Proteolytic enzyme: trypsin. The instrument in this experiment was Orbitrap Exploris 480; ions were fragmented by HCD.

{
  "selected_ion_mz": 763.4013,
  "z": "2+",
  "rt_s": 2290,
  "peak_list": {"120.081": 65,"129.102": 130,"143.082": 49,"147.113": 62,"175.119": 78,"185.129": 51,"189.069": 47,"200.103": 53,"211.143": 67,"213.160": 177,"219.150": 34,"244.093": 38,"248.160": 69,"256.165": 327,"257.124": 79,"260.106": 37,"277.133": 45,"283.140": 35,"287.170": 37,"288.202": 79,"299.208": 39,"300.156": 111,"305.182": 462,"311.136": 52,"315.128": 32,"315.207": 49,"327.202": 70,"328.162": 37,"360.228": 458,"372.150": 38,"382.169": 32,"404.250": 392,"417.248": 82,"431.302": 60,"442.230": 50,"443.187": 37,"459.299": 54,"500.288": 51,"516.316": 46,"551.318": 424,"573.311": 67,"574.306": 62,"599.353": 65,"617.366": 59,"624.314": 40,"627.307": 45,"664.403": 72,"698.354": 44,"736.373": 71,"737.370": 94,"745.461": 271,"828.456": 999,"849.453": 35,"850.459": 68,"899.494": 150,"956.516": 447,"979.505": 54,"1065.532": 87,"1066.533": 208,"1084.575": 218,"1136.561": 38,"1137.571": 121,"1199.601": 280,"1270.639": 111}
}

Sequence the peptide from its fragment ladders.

Since the precursor at m/z 763.4013 has charge 2+, its neutral mass is 1524.788 Da.

Reading from the C-terminal end, the y series starts at water plus a proton (19.018):
y1 175.119: +156.101 = R
y2 288.202: +113.083 = L/I
y3 417.248: +129.046 = E
y ion 828.456: +411.208 = an unresolved gap
y ion 899.494: +71.038 = A
y ion 956.516: +57.022 = G
y ion 1084.575: +128.059 = Q
y ion 1199.601: +115.026 = D
y ion 1270.639: +71.038 = A
From: last y ion; to: whole peptide (MH+); difference: 255.16 = possibly R + V

b series, N-terminal end first, starting from the mass of a proton (1.007):
b2 143.082: +142.075 = possibly A + A
b3 256.165: +113.083 = L/I
b4 327.202: +71.037 = A
b5 442.230: +115.028 = D
b7 627.307: +185.077 = possibly A + N, or G + Q

Reading, N- to C-terminus: (142.075 Da)LADQGA(411.208 Da)ELR (unresolved stretches are given as masses). Leu and Ile weigh the same, so both are written L.

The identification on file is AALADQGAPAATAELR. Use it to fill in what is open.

142.075 Da is AA, whose residues add up to 142.074.
411.208 Da is PAATA, whose residues add up to 411.212.
Its calculated mass is 1524.790 Da, and the precursor gives 1524.788.

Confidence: almost certain, 99%
Peak identities:
175.119: y1
288.202: y2
417.248: y3
828.456: y8
899.494: y9
956.516: y10
1084.575: y11
1199.601: y12
1270.639: y13
143.082: b2
256.165: b3
327.202: b4
442.230: b5
627.307: b7
299.208: a4
257.124: QGA internal
300.156: LAD internal
315.128: ADQ internal
372.150: ADQG internal
Probable second peptide in the scan: MGAQASELYGNNIR [z=2] - b2 189.069, b3 260.106, y5 573.311, y6 736.373, y7 849.453, y9 1065.532